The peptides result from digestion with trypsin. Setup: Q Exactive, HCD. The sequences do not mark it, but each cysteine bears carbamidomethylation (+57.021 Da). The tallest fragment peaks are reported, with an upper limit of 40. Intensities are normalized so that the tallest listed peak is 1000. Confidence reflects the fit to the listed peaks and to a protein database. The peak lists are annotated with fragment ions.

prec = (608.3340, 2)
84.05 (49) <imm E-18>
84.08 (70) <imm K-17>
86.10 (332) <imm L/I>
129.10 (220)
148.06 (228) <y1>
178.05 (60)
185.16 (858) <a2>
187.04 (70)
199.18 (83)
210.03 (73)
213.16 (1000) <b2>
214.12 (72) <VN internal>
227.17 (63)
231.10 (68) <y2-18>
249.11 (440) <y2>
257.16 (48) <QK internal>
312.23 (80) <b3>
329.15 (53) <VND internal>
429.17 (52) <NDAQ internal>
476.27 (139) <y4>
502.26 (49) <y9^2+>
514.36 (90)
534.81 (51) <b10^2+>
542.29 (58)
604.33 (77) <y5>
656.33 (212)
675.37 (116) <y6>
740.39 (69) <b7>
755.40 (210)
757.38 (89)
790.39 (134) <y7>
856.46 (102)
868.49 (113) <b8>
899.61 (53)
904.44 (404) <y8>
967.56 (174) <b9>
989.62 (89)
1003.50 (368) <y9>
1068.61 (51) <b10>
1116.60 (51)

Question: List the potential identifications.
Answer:
1) VLVNDAQKVTE [99%]